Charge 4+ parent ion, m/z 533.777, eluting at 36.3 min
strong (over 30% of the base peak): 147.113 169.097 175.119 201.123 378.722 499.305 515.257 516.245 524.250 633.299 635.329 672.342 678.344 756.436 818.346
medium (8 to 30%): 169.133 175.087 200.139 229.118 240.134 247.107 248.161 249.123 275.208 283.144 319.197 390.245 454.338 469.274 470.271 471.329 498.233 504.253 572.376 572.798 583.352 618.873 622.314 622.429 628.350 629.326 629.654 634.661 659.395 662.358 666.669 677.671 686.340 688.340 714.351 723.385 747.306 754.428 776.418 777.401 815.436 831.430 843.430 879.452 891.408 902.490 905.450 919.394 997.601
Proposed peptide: VEFNIRKPNEGADGQW(ox)KK, probability 35%
Marked peaks: 147.11 = y1; 275.21 = y2; 662.36 = y5; 777.40 = y6; 905.45 = y8; 635.33 = y16(3+); 229.12 = b2; 678.34 = b12(2+); 201.12 = a2

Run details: The material is from Mus musculus. Sample details: strain: NRAS-mutated mouse melanoma cells; material: cultured melanoma cells; medium: HAM F-12 with 10% fetal bovine serum; extract: anti-ARAF immunoprecipitation, on-bead tryptic digest. The proteins underwent trypsin digestion. Precursors were fragmented using HCD; instrument: Q Exactive HF-X.